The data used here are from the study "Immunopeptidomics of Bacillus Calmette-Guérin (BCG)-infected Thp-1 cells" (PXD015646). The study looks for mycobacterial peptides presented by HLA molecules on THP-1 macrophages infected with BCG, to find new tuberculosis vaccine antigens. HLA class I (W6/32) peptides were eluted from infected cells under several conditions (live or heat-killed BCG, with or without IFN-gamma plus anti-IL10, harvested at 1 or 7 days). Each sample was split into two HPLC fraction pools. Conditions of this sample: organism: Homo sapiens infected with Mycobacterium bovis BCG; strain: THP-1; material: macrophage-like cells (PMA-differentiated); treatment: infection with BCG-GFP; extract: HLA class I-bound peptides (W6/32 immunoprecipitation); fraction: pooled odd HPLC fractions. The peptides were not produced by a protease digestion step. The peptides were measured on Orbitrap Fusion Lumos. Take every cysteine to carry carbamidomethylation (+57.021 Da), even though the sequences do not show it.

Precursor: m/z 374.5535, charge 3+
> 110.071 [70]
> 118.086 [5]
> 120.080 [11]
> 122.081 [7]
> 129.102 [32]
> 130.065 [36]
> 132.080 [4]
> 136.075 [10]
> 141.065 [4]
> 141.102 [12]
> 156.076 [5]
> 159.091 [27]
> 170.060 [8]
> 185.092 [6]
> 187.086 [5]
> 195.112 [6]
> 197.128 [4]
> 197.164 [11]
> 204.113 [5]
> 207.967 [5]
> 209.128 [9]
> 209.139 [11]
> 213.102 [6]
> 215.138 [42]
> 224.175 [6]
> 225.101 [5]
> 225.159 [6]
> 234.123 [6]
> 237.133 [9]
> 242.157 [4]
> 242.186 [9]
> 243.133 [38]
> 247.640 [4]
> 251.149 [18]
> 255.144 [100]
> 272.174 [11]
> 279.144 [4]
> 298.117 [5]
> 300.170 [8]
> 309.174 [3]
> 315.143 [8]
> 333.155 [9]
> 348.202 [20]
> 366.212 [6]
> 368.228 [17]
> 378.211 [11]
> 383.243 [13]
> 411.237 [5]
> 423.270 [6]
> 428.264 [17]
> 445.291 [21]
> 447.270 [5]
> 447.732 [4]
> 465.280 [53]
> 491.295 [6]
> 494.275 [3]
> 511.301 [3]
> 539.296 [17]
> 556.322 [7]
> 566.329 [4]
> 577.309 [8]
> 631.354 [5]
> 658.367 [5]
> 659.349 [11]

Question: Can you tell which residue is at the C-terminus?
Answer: V, valine.

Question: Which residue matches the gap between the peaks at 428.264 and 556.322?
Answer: Measured gap 128.058 versus residue mass 128.059: a match to glutamine (Q).

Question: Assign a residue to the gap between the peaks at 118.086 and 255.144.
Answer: The gap amounts to 137.058; the matching residue is histidine (H) at residue mass 137.059.

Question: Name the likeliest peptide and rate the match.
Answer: KLWQTPLHV
P(correct): 0.99

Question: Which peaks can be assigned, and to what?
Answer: immonium H at 110.07, y1 at 118.09, immonium W at 159.09, b2-18 at 224.18, b2-17 at 225.16, y2-18 at 237.13, b2 at 242.19, int LH at 251.15, y2 at 255.14, int LW-28 at 272.17, int LW at 300.17, int WQ at 315.14, int PLH at 348.20, y3 at 368.23, b3-17 at 411.24, b3 at 428.26, y4-18 at 447.27, y4 at 465.28, b8-17^2 at 494.28, b4-17 at 539.30, b4 at 556.32, y5 at 566.33

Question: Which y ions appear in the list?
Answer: y1, y2, y3, y4 and y5.

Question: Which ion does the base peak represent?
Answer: m/z 255.144 corresponds to y2, i.e. the last 2 residues (HV), charge 1+.

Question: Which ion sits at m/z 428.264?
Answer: m/z 428.264 = b3; the first 3 residues (KLW), charge 1+.

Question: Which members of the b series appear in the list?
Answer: b2, b3 and b4.